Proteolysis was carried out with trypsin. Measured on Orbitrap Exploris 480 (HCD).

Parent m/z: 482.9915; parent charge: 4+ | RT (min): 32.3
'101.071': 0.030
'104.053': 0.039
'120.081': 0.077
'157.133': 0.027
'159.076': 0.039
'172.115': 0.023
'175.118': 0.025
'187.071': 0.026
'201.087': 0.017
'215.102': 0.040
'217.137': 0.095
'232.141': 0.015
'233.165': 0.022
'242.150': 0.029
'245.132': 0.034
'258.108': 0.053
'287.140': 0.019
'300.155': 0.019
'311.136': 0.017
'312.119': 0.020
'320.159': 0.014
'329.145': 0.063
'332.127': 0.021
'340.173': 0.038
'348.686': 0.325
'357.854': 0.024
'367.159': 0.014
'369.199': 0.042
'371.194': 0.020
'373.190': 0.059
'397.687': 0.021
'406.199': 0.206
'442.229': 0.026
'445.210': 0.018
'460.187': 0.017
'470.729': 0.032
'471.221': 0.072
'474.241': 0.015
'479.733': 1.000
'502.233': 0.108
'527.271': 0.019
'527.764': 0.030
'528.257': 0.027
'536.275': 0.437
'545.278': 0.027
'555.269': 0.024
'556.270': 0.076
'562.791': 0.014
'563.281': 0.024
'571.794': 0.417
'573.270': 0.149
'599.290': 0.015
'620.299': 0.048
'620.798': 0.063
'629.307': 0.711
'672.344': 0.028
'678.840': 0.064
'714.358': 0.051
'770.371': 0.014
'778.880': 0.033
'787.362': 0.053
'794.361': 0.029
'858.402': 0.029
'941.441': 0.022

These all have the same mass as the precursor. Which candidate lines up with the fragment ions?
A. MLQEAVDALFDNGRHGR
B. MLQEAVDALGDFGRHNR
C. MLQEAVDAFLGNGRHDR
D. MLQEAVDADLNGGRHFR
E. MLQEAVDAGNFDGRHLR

Option A. The b and y ions that match come to 21 for A, 17 for B, 16 for C, 15 for D and 15 for E.

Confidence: 0.99
Identified fragments: 175.118 y1, 232.141 y2, 369.199 y3, 348.686 y6^2+, 406.199 y7^2+, 479.733 y8^2+, 320.159 y8^3+, 536.275 y9^2+, 357.854 y9^3+, 571.794 y10^2+, 629.307 y11^2+, 678.840 y12^2+, 714.358 y13^2+, 778.880 y14^2+, 245.132 b2, 373.190 b3, 502.233 b4, 573.270 b5, 672.344 b6, 787.362 b7, 858.402 b8, 340.173 y6-NH3^2+, 794.361 y7-NH3, 397.687 y7-NH3^2+, 941.441 y8-NH3, 470.729 y8-H2O^2+, 471.221 y8-NH3^2+, 527.271 y9-H2O^2+, 527.764 y9-NH3^2+, 562.791 y10-H2O^2+, 563.281 y10-NH3^2+, 620.299 y11-H2O^2+, 620.798 y11-NH3^2+, 770.371 y14-NH3^2+, 217.137 a2, 474.241 a4, 545.278 a5, 159.076 int DA-CO, 187.071 int DA, 201.087 int EA, 215.102 int VD, 242.150 int LQ, 258.108 int QE, 300.155 int EAV, 311.136 int QEA-H2O, 329.145 int QEA, 371.194 int LQE, 442.229 int LQEA, 101.071 Imm-Q, 104.053 Imm-M, 120.081 Imm-F